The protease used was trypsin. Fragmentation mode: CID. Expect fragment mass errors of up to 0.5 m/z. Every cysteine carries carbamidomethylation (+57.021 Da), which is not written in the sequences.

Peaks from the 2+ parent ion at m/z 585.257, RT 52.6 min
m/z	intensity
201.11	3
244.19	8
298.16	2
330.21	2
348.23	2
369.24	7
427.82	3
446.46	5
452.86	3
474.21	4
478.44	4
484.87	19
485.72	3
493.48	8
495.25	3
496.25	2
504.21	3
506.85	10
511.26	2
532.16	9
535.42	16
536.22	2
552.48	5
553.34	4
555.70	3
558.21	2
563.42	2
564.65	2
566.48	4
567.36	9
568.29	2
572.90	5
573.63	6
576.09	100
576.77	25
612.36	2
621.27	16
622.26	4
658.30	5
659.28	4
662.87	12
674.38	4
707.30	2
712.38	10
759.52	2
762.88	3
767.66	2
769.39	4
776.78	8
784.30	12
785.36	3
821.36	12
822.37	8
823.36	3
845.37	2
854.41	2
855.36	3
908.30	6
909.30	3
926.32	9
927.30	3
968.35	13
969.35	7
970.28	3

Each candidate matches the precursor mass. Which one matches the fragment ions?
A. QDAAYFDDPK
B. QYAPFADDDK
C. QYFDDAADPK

A
b and y ions with a match: 7 for A, 2 for B and 2 for C.

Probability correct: 90%
Not ruled out: QADAYFDDPK, probability 10%
Explained peaks (top candidate): [(576.09, "precursor-H2O++"), (621.27, "y5"), (784.30, "y6"), (532.16, "b5-NH3"), (926.32, "b8 or y8"), (244.19, "y2"), (474.21, "y4"), (622.26, "y5 M+1"), (855.36, "y7"), (785.36, "y6 M+1"), (298.16, "b3-NH3")]